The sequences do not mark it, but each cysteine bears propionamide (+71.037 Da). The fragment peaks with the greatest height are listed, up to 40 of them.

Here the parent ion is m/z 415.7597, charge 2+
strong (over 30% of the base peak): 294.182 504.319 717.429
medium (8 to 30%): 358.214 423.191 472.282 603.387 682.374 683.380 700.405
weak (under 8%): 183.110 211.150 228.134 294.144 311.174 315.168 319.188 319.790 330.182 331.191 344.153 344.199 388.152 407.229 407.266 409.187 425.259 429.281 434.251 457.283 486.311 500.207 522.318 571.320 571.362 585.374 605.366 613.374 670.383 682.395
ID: INVPIFK
Estimated probability: 99%
Not ruled out: none in contention
Mods: none; Chemical formula: C41H67N9O9; Monoisotopic mass: 829.5062 Da; Explained intensity: 64%; Bonds covered: 5 of 6; Protein match: Glutamate--cysteine ligase catalytic subunit (GCLC, P48506); Protein positions: 203-209; Neutral mass: 829.505 Da; Peptide ends: one end was not made by the enzyme
Labelled peaks: 228.134 [b2], 294.182 [y2], 311.174 [internal NVP], 358.214 [internal PIF], 407.229 [b4-NH3], 407.266 [y3], 457.283 [internal VPIF], 486.311 [y4-H2O], 504.319 [y4], 603.387 [y5], 700.405 [y6-NH3], 717.429 [y6]

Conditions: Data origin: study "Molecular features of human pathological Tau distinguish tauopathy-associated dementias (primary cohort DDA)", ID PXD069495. The biological material was derived from Homo sapiens. Conditions of this sample: material: cerebral cortex; clinical group: chronic traumatic encephalopathy; extract: sarkosyl-insoluble fraction. The proteins had been digested by trypsin. Instrument | timsTOF Pro.